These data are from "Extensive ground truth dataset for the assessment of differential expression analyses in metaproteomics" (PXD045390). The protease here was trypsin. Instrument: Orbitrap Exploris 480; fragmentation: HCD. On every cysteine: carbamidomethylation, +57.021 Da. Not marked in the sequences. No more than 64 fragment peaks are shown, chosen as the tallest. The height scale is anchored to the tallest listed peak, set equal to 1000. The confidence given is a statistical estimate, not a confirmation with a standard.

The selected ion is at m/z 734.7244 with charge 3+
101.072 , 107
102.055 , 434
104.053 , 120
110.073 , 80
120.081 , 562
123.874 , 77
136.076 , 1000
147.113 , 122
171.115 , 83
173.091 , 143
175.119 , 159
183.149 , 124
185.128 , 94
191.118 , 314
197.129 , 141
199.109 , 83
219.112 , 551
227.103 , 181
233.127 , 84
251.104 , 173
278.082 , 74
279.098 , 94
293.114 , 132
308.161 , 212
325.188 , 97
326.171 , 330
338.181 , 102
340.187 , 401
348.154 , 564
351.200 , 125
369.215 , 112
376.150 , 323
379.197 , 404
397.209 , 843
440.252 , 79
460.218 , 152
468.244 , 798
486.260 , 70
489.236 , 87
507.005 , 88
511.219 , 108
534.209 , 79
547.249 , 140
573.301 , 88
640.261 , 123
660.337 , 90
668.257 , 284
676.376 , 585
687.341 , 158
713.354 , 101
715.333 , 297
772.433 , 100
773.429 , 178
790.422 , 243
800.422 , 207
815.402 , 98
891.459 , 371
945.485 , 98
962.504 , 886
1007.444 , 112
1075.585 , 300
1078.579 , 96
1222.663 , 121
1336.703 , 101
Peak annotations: 136.08 is Y immonium; 962.50 is y8; 397.21 is b4; 468.24 is b5; 676.38 is y5; 120.08 is F immonium; 379.20 is b4-H2O; 891.46 is y7; 326.17 is b3; 1075.59 is y9; 790.42 is y6; 308.16 is b3-H2O; 175.12 is y1; 460.22 is internal-PTNF; 173.09 is internal-TA; 197.13 is a2; 1222.66 is y10; 369.22 is a4; 101.07 is Q immonium; 338.18 is y2; 1336.70 is y11; 945.49 is y8-NH3; 185.13 is internal-AL; 660.34 is y11-NH3²⁺; 573.30 is internal-PTNFI; 199.11 is internal-PT; 440.25 is a5
Assignment: (pyro)-QITAALSPTNFIATNPQLYR, firm
Modified residues: cyclisation to pyroglutamate on the N-terminus | Precursor error: +1.5 ppm | Backbone bonds with an ion: 12 of 19 | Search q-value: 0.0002